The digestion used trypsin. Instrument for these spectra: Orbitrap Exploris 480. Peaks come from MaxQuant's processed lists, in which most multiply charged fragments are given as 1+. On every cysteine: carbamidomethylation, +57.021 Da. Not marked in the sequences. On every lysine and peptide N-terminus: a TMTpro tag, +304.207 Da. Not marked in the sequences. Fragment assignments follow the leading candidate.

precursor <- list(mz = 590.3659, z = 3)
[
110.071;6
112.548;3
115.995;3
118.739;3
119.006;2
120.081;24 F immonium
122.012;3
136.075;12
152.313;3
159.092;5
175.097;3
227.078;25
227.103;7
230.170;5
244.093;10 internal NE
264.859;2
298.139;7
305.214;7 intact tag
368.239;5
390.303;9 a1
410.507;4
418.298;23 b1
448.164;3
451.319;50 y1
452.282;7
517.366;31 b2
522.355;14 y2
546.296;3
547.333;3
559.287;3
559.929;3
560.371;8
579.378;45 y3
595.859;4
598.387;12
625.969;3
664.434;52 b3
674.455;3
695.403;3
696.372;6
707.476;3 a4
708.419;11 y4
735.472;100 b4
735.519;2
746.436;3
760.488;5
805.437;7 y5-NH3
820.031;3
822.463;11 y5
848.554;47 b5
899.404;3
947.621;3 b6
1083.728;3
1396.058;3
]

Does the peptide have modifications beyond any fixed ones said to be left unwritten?
No modifications to list.

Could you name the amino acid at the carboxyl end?
Lysine, written K.

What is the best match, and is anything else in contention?
* LVFALVNEGAK [99%]

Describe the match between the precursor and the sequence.
Theoretical m/z 590.3654; mass error +0.8 ppm.

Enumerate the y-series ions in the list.
y1, y2, y3, y4 and y5.

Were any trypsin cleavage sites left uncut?
Missed cleavages: none.